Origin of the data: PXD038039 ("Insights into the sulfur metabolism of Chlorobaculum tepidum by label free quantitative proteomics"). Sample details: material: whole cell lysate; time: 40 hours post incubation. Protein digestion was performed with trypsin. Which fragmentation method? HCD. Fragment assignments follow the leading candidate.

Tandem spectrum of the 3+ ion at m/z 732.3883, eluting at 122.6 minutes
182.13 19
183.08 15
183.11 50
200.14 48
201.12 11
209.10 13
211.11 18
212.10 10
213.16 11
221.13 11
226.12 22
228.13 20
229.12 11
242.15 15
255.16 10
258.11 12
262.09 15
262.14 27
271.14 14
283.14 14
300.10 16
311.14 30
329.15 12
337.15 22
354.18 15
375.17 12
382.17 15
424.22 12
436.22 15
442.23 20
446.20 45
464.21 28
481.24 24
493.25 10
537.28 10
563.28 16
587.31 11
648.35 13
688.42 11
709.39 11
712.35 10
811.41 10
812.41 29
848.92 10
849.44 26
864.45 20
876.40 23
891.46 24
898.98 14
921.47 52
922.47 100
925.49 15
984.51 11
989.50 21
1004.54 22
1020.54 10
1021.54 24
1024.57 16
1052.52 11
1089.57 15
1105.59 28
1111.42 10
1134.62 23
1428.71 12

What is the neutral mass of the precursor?
2194.143 Da, where the mass equals 3 times (m/z − 1.00728).

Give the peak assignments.
262.14	y2
464.21	y3
563.28	y4
891.46	y7
1004.54	y8
1105.59	y9
1428.71	y12
849.44	y15++
898.98	y16++
984.51	y18++
228.13	b2
446.20	y3-H2O
812.41	y14-NH3++
211.11	b2-NH3
382.17	b4-NH3
481.24	b5-NH3
537.28	b6-H2O
864.45	b9-H2O
587.31	b12-H2O++
200.14	a2
271.14	internal-VGN

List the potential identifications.
* QVGNVGVLDAHTLTVQVW[+15.9949]DK (confidence 0.90)

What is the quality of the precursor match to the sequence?
m/z calculated: 732.3867. Resulting error: +2.2 ppm.

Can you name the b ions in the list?
b2.

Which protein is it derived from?
Ribosome-recycling factor (frr, Q8KC49), residues 54 to 73.